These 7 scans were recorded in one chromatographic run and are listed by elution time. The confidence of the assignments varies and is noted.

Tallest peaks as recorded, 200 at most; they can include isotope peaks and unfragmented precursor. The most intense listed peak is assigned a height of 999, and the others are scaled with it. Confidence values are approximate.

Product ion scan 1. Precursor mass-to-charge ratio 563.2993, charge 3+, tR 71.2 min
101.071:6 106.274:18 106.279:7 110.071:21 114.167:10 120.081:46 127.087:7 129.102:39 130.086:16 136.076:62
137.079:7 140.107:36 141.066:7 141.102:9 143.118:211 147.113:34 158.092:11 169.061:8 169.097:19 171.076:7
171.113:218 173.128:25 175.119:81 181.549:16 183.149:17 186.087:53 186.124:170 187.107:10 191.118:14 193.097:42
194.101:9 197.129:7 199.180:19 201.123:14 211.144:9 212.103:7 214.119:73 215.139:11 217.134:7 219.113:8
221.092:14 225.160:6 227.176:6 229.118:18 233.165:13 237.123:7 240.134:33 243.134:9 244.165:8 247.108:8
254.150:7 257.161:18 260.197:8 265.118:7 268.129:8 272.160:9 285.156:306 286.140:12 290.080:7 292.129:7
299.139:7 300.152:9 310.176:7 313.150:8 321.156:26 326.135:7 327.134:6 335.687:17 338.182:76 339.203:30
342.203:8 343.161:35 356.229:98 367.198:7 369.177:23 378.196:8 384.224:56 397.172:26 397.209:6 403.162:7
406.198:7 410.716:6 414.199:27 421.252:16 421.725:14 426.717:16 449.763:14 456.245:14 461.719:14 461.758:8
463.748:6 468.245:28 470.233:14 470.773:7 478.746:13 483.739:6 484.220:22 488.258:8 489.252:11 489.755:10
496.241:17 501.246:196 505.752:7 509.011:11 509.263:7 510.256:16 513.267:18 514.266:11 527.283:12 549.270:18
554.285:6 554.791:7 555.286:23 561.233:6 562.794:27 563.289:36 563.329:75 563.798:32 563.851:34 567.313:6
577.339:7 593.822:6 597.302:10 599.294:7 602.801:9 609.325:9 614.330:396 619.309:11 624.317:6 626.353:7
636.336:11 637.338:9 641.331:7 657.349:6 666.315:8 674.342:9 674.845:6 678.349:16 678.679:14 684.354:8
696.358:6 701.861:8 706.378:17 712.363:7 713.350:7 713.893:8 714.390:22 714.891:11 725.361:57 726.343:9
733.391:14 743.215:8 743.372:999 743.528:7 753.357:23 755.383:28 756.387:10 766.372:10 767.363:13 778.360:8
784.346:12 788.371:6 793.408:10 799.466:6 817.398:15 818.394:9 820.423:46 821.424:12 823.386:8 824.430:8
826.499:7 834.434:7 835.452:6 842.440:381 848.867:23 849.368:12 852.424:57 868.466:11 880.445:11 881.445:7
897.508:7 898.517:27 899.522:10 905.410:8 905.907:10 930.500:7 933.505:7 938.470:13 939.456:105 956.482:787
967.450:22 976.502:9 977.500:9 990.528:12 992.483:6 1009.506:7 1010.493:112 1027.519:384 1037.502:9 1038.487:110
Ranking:
#1 K(+56.03)YHNVGLSK(+56.03)C(+57.02)EIK | 0.60
Annotated peaks: 110.071 imm(H), 129.102 y1-H2O, 130.086 y1-NH3, 136.076 imm(Y), 137.079 imm(Y)+i, 147.113 y1, 260.197 y2, 300.152 b4^2, 367.198 y5^2, 378.196 b6^2, 384.224 int NVGL, 403.162 int C(+57.02)EI, 410.716 y6^2, 549.270 y4, 561.233 int SK(+56.03)C(+57.02)E, 599.294 b4, 733.391 y5, 755.383 b6, 756.387 b6+i, 820.423 y6, 821.424 y6+i, 868.466 b7, 933.505 y7, 938.470 b8-NH3, 990.528 y8

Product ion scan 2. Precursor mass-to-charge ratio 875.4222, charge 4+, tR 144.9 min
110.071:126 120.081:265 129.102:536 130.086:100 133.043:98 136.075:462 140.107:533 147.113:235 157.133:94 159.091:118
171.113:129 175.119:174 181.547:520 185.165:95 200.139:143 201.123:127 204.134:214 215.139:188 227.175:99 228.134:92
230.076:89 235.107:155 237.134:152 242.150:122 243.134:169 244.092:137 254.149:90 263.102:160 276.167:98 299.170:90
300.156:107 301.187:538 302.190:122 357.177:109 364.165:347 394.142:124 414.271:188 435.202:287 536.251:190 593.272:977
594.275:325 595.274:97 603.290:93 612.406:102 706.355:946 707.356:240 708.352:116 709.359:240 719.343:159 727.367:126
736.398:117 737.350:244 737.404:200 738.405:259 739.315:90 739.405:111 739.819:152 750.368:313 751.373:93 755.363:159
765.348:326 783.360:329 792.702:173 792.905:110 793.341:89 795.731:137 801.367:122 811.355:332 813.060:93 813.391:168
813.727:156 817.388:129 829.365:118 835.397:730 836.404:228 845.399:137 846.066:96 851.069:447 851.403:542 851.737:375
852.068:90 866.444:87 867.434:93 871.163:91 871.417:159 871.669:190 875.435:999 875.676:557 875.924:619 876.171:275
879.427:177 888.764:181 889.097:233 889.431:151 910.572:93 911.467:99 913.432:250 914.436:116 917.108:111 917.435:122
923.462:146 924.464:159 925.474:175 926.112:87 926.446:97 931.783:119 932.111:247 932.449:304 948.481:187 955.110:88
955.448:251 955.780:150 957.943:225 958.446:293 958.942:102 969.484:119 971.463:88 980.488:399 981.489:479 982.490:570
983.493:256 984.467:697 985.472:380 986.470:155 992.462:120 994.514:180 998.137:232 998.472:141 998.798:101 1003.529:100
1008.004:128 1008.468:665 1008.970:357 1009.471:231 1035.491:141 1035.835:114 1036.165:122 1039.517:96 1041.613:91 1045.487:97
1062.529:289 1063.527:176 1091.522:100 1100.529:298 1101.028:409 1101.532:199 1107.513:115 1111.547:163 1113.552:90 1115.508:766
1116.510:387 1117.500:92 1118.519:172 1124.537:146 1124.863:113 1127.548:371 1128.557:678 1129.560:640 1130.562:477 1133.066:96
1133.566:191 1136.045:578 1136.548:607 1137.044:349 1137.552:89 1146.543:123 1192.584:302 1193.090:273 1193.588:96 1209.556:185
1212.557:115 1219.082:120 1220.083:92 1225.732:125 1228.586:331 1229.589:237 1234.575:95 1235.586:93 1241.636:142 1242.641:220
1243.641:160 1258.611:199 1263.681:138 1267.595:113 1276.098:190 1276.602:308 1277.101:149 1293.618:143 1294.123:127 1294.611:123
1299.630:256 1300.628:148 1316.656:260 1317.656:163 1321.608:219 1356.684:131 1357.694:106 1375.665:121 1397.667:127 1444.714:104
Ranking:
#1 KSEIEYYAMLAK(+57.02)TGVHHYSGNNIELGTAC(+57.02)GK | 0.45
#2 KSEIEYYAMLAKTGVHH(+57.02)YSGNNIELGTAC(+57.02)GK | 0.15
#3 KSEIEYYAMLAKTGVH(+57.02)HYSGNNIELGTAC(+57.02)GK | 0.15
These differ only in where the modification sits.
Annotated peaks (top candidate): 110.071 imm(H), 129.102 y1-H2O, 130.086 y1-NH3, 133.043 imm(C(cam)), 136.075 imm(Y), 147.113 y1, 171.113 int LG, 200.139 int NI-CO, 204.134 y2, 215.139 int EI-CO, 228.134 int NI, 235.107 int YA, 237.134 int VH, 243.134 int EI, 300.156 int ELG, 357.177 int NIE, 364.165 y3, 435.202 y4, 536.251 y5, 593.272 y6, 594.275 y6+i, 595.274 y6+2i, 706.355 y7, 707.356 y7+i, 750.368 b6, 751.373 b6+i, 813.060 b21^3, 813.391 b14-NH3^2, 817.388 y8-H2O, 835.397 y8, 836.404 y8+i, 851.069 b22^3, 851.403 b22^3+i, 851.737 b22^3+2i, 852.068 b22^3+3i, 871.163 prec-NH3^4, 871.417 prec-NH3^4+i, 871.669 prec-NH3^4+2i, 888.764 b23^3, 889.097 b23^3+i, 889.431 b23^3+2i, 913.432 b7, 914.436 b7+i, 917.108 y25^3, 917.435 y25^3+i, 931.783 b24^3, 932.111 b24^3+i, 932.449 b24^3+2i, 948.481 y9, 969.484 b25^3, 971.463 y26^3, 984.467 b8, 985.472 b8+i, 986.470 b8+2i, 1045.487 y10-NH3, 1062.529 y10, 1063.527 y10+i, 1091.522 y20-H2O^2, 1100.529 y20^2, 1101.028 y20^2+i, 1101.532 y20^2+2i, 1115.508 b9, 1116.510 b9+i, 1124.537 b19-H2O^2, 1127.548 y21-NH3^2, 1133.566 b19^2, 1136.045 y21^2, 1136.548 y21^2+i, 1137.044 y21^2+2i, 1137.552 y21^2+3i, 1192.584 y22^2, 1193.090 y22^2+i, 1193.588 y22^2+2i, 1219.082 b21^2, 1228.586 b10, 1229.589 b10+i, 1267.595 b22-NH3^2, 1276.098 b22^2, 1276.602 b22^2+i, 1277.101 b22^2+2i, 1293.618 y24^2, 1294.123 y24^2+i, 1299.630 b11, 1300.628 b11+i, 1444.714 b25-H2O^2

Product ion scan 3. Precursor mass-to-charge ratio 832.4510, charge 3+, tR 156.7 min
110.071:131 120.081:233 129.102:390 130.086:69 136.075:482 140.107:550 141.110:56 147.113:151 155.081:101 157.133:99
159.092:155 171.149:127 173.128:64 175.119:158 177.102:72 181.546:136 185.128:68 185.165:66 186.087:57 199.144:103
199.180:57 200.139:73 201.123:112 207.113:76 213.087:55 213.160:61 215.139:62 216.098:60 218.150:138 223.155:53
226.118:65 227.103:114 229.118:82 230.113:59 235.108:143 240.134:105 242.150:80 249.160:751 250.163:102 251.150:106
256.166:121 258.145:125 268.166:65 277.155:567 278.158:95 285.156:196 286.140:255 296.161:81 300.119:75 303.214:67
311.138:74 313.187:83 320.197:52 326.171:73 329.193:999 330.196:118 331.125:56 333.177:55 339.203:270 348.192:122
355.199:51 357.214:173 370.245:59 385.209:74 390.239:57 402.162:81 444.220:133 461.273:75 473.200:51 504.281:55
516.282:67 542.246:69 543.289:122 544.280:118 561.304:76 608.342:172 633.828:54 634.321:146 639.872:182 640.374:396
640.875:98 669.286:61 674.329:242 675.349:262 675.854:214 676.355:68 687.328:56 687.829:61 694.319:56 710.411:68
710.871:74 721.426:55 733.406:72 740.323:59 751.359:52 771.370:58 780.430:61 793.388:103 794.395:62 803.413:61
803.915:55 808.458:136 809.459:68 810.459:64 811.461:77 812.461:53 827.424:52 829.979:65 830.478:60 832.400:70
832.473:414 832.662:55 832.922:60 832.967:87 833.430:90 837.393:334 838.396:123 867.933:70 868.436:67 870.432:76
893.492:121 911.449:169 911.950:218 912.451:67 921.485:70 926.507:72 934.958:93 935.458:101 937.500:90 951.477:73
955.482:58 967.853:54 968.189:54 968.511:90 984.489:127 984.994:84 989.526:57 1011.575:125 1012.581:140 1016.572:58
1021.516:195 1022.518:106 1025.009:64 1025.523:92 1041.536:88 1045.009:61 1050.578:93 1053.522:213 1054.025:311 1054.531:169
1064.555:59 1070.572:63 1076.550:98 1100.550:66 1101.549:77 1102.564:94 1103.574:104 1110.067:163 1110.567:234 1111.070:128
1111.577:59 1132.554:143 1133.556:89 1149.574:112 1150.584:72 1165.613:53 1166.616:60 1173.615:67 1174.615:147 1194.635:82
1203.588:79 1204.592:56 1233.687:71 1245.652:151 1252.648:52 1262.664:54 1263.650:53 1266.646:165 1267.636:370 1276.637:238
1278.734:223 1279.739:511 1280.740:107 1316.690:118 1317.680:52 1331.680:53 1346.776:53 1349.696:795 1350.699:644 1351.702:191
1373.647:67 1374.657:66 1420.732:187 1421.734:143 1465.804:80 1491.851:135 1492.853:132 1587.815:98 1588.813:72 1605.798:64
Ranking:
#1 ATK(+56.03)YFLKPEVLQK(+56.03)YMVDPGR | 0.90
Annotated peaks: 120.081 imm(F), 136.075 imm(Y), 155.081 b2-H2O, 175.119 y1, 326.171 int PEV, 329.193 y3, 330.196 y3+i, 339.203 b3-H2O, 355.199 int KPE, 357.214 b3, 444.220 y4, 543.289 y5, 608.342 b10-H2O^2, 674.329 y6, 780.430 b6, 829.979 b13^2, 830.478 b13^2+i, 837.393 y7, 838.396 y7+i, 968.511 b15-NH3^2, 1021.516 y8, 1022.518 y8+i, 1132.554 y9-NH3, 1133.556 y9-NH3+i, 1149.574 y9, 1150.584 y9+i, 1233.687 b10, 1262.664 y10, 1346.776 b11, 1587.815 y13, 1588.813 y13+i

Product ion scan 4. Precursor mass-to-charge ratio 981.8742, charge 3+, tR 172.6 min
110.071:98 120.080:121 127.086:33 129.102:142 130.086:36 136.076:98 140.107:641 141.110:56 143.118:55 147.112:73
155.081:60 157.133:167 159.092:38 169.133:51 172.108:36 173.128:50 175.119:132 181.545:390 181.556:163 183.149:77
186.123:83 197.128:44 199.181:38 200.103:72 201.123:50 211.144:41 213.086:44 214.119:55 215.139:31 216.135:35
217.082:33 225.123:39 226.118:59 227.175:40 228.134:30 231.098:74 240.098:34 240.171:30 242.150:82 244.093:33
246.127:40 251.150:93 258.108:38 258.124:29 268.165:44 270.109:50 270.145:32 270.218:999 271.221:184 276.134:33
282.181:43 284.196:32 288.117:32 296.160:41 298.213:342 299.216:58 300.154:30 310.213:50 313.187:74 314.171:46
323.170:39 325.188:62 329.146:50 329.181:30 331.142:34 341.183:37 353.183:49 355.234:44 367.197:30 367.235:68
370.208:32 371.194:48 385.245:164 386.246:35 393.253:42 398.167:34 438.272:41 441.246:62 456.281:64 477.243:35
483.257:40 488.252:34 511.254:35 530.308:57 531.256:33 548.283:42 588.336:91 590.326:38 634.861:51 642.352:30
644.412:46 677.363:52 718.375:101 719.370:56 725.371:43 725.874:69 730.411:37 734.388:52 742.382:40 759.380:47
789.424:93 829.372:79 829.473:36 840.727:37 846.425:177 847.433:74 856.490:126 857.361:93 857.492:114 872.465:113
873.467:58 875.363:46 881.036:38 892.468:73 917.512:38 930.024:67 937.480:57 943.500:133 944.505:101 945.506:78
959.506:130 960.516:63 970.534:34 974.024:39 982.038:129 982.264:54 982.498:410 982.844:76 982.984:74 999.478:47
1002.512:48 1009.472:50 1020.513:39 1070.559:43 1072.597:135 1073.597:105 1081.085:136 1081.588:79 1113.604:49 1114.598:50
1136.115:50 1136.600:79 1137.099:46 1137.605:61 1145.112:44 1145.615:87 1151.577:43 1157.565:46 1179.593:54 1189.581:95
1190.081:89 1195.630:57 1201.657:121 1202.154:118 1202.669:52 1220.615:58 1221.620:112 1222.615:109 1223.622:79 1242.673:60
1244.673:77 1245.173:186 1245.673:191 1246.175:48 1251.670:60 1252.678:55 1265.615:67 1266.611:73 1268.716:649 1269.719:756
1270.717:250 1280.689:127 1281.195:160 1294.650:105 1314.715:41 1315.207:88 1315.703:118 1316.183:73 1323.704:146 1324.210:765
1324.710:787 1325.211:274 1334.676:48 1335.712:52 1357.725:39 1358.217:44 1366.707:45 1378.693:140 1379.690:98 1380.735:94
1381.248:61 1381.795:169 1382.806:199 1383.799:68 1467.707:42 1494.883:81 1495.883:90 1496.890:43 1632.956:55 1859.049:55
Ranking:
#1 K(+56.03)ISASLQSQSPEHLLPVLIQAAQLC(+57.02)R | 0.40
Annotated peaks: 110.071 imm(H), 157.133 a1, 175.119 y1, 270.218 a2, 271.221 a2+i, 298.213 b2, 299.216 b2+i, 310.213 int LPV, 313.187 int IQA, 329.181 int SLQ, 355.234 int LIQ, 367.235 b3-H2O, 385.245 b3, 386.246 b3+i, 438.272 b4-H2O, 456.281 b4, 477.243 int PEHL, 590.326 int PEHLL, 634.861 y11^2, 725.371 b13^2, 725.874 b13^2+i, 846.425 y7, 847.433 y7+i, 959.506 y8, 960.516 y8+i, 1072.597 y9, 1073.597 y9+i, 1244.673 y22^2, 1245.173 y22^2+i, 1245.673 y22^2+2i, 1246.175 y22^2+3i, 1268.716 y11, 1269.719 y11+i, 1270.717 y11+2i, 1323.704 y24^2, 1381.795 y12, 1382.806 y12+i, 1383.799 y12+2i, 1494.883 y13, 1495.883 y13+i, 1496.890 y13+2i

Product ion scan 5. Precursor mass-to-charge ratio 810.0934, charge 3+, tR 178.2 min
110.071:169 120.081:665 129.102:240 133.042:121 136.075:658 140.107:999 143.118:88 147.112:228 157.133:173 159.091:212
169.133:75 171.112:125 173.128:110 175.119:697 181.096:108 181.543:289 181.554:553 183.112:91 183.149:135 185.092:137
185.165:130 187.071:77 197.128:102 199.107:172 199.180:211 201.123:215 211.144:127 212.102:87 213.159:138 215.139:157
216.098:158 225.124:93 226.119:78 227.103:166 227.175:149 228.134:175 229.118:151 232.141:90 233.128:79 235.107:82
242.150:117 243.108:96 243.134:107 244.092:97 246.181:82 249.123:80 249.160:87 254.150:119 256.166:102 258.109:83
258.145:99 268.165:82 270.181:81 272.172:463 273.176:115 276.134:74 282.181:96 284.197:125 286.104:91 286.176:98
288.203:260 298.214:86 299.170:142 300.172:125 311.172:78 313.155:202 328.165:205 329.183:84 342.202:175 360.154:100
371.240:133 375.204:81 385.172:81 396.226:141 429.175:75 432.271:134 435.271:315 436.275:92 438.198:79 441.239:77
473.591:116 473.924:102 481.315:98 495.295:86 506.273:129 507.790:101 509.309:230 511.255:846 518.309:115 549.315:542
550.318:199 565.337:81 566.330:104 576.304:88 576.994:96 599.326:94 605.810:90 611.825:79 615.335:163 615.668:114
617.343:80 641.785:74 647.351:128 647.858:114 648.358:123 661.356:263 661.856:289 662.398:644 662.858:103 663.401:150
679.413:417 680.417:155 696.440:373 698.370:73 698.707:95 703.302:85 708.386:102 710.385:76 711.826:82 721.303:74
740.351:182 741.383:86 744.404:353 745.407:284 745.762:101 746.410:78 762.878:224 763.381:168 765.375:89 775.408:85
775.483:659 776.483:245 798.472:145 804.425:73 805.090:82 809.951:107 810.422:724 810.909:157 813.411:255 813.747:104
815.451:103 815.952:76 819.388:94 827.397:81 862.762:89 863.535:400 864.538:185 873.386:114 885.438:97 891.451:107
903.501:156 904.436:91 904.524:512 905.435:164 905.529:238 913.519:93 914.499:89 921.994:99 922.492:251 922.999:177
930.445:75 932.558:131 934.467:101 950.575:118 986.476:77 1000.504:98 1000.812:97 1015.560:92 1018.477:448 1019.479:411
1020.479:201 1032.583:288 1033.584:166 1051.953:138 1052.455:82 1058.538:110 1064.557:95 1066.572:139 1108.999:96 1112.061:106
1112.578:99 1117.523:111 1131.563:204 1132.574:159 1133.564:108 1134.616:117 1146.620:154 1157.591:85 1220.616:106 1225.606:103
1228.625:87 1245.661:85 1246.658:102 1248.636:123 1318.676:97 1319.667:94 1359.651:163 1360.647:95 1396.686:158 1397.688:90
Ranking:
#1 (+56.03)-KPNLGLK(+56.03)SC(+57.02)DGNQELLNFLR | 0.25
#2 K(+56.03)PNLGLK(+56.03)SC(+57.02)DGNQELLNFLR | 0.05
These differ only in where the modification sits.
Annotated peaks (top candidate): 120.081 imm(F), 133.042 imm(C(cam)), 157.133 a1, 175.119 y1, 282.181 b2, 284.197 int LGL, 288.203 y2, 375.204 int LNF, 396.226 b3, 429.175 int GNQE, 432.271 b7^2, 435.271 y3, 436.275 y3+i, 481.315 a4, 495.295 int PNLGL, 507.790 y8-H2O^2, 509.309 b4, 549.315 y4, 550.318 y4+i, 566.330 b5, 662.398 y5, 663.401 y5+i, 679.413 b6, 680.417 b6+i, 762.878 b13^2, 763.381 b13^2+i, 775.483 y6, 776.483 y6+i, 804.425 prec-NH3^3, 827.397 b14^2, 863.535 b7, 864.538 b7+i, 904.524 y7, 905.529 y7+i, 932.558 b8-H2O, 950.575 b8, 1015.560 y8-NH3, 1032.583 y8, 1033.584 y8+i, 1146.620 y9, 1318.676 y11, 1396.686 b12, 1397.688 b12+i

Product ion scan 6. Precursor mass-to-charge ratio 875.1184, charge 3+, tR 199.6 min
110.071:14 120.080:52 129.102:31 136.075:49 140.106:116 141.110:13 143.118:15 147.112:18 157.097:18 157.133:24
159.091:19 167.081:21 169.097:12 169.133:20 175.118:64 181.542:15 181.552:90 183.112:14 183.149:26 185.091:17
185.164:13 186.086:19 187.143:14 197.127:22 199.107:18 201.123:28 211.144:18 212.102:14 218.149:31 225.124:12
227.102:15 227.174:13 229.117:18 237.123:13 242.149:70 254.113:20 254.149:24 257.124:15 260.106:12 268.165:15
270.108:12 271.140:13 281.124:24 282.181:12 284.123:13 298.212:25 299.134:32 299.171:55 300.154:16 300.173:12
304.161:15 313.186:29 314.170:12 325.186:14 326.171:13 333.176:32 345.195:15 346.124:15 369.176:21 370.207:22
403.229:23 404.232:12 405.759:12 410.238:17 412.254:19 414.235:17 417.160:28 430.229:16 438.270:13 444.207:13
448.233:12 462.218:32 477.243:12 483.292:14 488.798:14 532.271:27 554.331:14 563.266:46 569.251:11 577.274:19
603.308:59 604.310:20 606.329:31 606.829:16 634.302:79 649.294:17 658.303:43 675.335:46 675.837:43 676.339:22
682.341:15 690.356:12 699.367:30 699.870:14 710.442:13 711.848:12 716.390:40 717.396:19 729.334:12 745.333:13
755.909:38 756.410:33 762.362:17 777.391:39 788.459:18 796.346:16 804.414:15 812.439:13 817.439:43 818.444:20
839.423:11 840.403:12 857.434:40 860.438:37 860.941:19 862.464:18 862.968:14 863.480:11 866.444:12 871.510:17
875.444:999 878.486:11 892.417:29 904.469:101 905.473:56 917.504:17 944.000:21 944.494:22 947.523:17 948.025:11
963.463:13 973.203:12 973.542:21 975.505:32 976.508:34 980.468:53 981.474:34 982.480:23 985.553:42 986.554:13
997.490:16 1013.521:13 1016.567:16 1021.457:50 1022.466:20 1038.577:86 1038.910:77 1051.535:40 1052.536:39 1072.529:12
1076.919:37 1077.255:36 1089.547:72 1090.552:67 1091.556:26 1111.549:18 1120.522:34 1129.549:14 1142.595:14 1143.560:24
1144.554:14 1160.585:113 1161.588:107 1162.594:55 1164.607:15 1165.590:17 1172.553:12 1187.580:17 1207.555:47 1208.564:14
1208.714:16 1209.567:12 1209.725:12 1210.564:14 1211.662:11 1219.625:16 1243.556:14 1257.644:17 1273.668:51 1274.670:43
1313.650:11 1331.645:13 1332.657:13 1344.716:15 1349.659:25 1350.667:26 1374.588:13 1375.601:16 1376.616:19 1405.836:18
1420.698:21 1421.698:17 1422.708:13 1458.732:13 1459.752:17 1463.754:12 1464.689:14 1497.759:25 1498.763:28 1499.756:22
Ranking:
#1 GGPSPGDVEAIK(+56.03)NAIANASTLAEVER with an M+1 precursor | 0.90
Annotated peaks: 175.118 y1, 212.102 b3, 257.124 int ANA, 270.108 int PGD, 271.140 a4, 281.124 b4-H2O, 299.134 b4, 299.171 int NAI, 300.154 int VEA, 300.173 int NAI+i, 304.161 y2, 314.170 int EAI, 369.176 int PGDV, 370.207 int K(+56.03)NA, 403.229 y3, 404.232 y3+i, 412.254 int IK(+56.03)N, 483.292 int AIK(+56.03)N, 532.271 y4, 569.251 int PGDVEA, 603.308 y5, 604.310 y5+i, 649.294 b8-H2O, 675.335 b14^2, 675.837 b14^2+i, 676.339 b14^2+2i, 699.367 y6-NH3, 716.390 y6, 717.396 y6+i, 796.346 b9, 804.414 y23^3, 817.439 y7, 818.444 y7+i, 878.486 y16^2, 904.469 y8, 905.473 y8+i, 975.505 y9, 976.508 y9+i, 980.468 b11, 981.474 b11+i, 982.480 b11+2i, 1072.529 y10-NH3, 1089.547 y10, 1090.552 y10+i, 1091.556 y10+2i, 1143.560 y11-NH3, 1144.554 y11-NH3+i, 1160.585 y11, 1161.588 y11+i, 1162.594 y11+2i, 1273.668 y12, 1274.670 y12+i, 1331.645 b14-H2O, 1332.657 b14-H2O+i, 1344.716 y13, 1349.659 b14, 1350.667 b14+i

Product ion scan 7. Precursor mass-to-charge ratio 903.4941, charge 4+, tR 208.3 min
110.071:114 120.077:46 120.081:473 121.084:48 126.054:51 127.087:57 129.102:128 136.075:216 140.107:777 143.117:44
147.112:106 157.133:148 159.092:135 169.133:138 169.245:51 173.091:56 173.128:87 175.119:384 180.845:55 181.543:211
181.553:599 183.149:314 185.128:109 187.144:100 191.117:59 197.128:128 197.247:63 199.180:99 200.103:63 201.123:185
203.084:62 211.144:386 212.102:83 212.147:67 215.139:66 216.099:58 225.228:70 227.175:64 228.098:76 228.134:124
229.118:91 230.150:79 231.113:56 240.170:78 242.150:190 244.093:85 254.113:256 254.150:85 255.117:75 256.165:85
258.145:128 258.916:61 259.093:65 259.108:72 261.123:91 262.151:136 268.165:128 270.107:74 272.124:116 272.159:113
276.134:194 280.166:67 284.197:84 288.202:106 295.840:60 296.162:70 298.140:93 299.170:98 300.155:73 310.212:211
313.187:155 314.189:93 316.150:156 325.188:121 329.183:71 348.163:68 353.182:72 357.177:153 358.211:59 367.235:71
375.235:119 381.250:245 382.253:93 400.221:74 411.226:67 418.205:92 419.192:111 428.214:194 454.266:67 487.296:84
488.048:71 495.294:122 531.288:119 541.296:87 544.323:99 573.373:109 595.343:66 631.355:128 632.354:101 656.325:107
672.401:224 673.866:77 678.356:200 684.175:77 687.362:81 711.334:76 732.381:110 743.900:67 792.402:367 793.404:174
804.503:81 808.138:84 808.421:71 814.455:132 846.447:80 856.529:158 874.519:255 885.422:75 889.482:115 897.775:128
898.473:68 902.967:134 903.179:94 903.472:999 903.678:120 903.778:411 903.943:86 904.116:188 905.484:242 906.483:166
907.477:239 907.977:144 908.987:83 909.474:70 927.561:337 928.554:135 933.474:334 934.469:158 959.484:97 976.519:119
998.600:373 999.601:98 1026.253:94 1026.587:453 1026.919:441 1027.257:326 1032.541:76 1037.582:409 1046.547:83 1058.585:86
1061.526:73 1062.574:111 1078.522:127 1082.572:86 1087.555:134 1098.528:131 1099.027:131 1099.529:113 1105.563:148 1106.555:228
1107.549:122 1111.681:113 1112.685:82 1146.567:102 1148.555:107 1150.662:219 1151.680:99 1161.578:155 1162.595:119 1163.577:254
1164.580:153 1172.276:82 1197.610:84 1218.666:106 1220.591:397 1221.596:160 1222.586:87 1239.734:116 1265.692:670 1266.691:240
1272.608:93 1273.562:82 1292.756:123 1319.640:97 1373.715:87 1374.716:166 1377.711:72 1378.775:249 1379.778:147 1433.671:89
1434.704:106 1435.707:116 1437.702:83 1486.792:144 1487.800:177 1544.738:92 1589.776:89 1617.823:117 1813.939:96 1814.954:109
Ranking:
#1 TKVMQEEIFGPILPIVPVK(+56.03)NVDEAINFINER with an M+2 precursor | 0.90
Annotated peaks: 120.081 imm(F), 121.084 imm(F)+i, 175.119 y1, 230.150 b2, 268.165 int GPI, 299.170 int AIN, 310.212 int PIV, 357.177 int INE, 381.250 int PVK(+56.03), 382.253 int PVK(+56.03)+i, 418.205 y3, 428.214 int EAIN, 495.294 int PVK(+56.03)N, 531.288 y4, 678.356 y5, 687.362 b12^2, 743.900 b13^2, 792.402 y6, 793.404 y6+i, 905.484 y7, 906.483 y7+i, 907.477 y15^2, 907.977 y15^2+i, 959.484 b8, 976.519 y8, 1087.555 y9-H2O, 1105.563 y9, 1106.555 b9, 1107.549 b9+i, 1163.577 b10, 1164.580 b10+i, 1220.591 y10, 1221.596 y10+i, 1373.715 b12, 1374.716 b12+i, 1486.792 b13, 1487.800 b13+i, 1617.823 y13, 1813.939 y15, 1814.954 y15+i

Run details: Organisms in this study: Escherichia coli and Homo sapiens. The sample: strain: A549; material: cells; treatment: 4% formaldehyde fixation; dose: 1 mM labeling reagent; time: 30 min labeling; medium: Ham's F-12K with 10% FBS. Proteins were cut into peptides with trypsin. The instrument was Orbitrap Eclipse, and the fragmentation method was HCD.